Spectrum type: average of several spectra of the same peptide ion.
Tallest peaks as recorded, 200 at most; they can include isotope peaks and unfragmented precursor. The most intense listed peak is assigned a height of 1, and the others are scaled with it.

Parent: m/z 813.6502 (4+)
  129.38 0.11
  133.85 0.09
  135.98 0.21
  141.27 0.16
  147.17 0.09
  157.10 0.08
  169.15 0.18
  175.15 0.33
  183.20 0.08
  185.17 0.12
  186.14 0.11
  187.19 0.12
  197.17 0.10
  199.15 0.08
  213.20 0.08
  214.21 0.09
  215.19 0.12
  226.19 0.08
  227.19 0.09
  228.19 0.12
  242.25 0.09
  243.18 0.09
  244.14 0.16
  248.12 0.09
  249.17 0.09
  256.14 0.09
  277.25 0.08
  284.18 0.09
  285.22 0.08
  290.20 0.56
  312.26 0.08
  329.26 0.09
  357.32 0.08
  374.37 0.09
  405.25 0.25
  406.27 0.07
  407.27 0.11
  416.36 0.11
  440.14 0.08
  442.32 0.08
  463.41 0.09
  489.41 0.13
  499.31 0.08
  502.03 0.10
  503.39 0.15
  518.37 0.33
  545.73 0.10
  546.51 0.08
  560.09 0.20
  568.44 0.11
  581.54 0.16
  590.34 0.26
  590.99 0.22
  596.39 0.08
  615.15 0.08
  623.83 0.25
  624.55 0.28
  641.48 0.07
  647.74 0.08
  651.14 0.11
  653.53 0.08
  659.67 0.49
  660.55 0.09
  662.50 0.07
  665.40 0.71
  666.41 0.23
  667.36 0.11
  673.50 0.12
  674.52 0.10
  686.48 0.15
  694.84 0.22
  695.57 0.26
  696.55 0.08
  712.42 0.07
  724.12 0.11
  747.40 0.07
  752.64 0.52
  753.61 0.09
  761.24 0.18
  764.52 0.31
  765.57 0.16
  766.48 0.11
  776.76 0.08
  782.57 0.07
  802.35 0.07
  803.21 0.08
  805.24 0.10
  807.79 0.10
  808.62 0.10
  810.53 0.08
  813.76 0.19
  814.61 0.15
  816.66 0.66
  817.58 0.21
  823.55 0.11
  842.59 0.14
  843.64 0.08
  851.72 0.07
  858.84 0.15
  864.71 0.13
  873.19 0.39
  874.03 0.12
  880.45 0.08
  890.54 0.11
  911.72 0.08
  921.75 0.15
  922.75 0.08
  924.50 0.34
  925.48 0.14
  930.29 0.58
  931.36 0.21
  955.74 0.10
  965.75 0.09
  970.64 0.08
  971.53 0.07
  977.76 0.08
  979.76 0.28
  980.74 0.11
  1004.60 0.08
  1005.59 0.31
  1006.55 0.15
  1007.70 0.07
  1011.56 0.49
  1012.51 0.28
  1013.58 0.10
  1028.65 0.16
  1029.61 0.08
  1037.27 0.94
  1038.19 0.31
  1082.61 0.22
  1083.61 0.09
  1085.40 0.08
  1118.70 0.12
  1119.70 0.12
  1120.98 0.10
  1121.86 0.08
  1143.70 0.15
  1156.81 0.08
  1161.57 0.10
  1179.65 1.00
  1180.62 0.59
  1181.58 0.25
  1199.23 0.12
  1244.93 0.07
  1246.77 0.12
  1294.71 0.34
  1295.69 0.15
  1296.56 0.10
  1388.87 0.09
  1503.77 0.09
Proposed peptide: RKPSPEFYLQAADQLNVDPASC(cam)VFIDDR
Estimated probability: 0.99
Chemical formula: C143H219N39O46S
Intensity explained: 48%
Annotation:
* 1179.65 = y10+
* 1037.27 = b18++
* 665.40 = y5+
* 816.66 = b14++
* 1180.62 = y10+ 13C
* 930.29 = b16++
* 290.20 = y2+
* 752.64 = b13++
* 659.67 = b11++
* 1011.56 = y8+
* 873.19 = b15++
* 1294.71 = y11+
* 924.50 = y7+
* 175.15 = y1+
* 518.37 = y4+
* 1005.59 = b8+
* 764.52 = y6+
* 979.76 = b17++
* 1012.51 = y8+ 13C
* 405.25 = y3+
* 666.41 = y5+ 13C
* 1082.61 = y9+
* 560.09 = b9++
* 765.57 = y6+ 13C
* 1006.55 = b8+ 13C
* 1295.69 = y11+ 13C
* 503.39 = b8++
* 842.59 = b7+
* 925.48 = y7+ 13C
* 1118.70 = b9+
* 1246.77 = b10+
* 1388.87 = b12+
* 1503.77 = b13+
* 1083.61 = y9+ 13C
* 843.64 = b7+ 13C
* 1244.93 = b22++
* 747.40 = y6-NH3+
* 406.27 = y3+ 13C

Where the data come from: Source organism: Zea mays. Spectra were acquired by HCD fragmentation. Fragments were measured at unit resolution, so match them within 0.5 m/z.